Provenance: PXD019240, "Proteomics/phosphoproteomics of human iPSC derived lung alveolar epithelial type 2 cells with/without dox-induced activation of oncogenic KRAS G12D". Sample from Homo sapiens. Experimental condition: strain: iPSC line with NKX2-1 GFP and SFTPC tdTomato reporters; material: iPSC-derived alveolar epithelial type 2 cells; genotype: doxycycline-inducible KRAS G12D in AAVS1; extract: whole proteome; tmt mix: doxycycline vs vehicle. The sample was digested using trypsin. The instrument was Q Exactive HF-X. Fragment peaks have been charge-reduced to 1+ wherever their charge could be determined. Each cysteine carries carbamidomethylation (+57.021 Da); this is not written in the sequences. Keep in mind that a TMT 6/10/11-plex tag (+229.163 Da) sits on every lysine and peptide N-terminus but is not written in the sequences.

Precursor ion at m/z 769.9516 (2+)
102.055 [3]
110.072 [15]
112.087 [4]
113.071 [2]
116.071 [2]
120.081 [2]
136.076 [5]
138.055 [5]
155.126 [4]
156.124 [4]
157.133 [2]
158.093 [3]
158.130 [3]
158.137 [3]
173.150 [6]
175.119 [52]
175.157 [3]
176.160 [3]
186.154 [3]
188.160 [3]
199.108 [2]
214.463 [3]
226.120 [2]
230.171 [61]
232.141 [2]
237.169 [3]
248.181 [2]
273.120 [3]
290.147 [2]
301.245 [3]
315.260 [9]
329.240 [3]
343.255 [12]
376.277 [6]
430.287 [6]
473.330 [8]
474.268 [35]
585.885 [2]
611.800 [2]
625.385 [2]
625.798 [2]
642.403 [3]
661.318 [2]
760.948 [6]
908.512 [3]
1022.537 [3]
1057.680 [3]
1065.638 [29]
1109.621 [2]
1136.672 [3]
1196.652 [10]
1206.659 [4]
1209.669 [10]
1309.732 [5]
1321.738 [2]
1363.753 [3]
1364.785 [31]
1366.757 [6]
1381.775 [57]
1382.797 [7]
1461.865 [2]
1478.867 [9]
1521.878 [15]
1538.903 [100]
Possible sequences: {"ISYKDALDR": 0.99}
Precursor error: +1.1 ppm
Backbone bonds with an ion: 6 of 8
Species: Homo sapiens
Precursor neutral mass: 1537.889 Da
Residues the ladder does not order: Y3-D5
Marked peaks:
112.087	imm(R-NH3)
136.076	imm(Y)
158.093	y1-NH3
175.119	y1
230.171	intact tag
273.120	y2-NH3
290.147	y2
315.260	a1
343.255	b1
430.287	b2
474.268	y4
625.385	b7++
760.948	precursor-H2O++
1065.638	b5
1109.621	y7
1136.672	b6
1196.652	y8
1364.785	b8
1538.903	precursor